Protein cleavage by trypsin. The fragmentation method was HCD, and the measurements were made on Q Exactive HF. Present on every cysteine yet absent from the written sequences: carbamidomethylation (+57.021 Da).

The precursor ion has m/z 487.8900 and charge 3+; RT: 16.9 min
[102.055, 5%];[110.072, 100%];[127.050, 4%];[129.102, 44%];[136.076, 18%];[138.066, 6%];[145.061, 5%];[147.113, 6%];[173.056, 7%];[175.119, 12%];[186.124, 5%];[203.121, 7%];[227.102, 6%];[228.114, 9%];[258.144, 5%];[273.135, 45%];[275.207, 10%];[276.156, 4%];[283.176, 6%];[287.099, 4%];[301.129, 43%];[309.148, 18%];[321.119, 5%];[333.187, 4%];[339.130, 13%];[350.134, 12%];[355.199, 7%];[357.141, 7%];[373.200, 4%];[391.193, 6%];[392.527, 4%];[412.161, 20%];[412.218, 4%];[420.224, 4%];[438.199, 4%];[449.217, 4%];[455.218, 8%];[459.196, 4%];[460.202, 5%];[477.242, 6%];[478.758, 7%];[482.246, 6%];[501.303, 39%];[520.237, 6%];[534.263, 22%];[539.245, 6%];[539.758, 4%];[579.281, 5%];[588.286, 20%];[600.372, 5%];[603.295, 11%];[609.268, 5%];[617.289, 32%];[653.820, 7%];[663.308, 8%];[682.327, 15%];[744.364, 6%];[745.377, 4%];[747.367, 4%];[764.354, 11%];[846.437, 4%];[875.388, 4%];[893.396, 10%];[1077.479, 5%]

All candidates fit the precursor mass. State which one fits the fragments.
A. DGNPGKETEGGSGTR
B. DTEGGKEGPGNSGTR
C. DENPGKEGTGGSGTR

A, DGNPGKETEGGSGTR. Matched fragment ions of the b and y series: 12 for A, 4 for B and 5 for C.

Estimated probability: 99%
Fragment assignments:
ion	m/z
y1	175.119
y3	333.187
y4	420.224
y5	477.242
y6	534.263
y7	663.308
y8	764.354
y9	893.396
y11 2+	539.758
y12 2+	588.286
y12 3+	392.527
b2	173.056
b3	287.099
y9-H2O	875.388
y9-H2O 2+	438.199
y12-H2O 2+	579.281
a2	145.061
Imm-E	102.055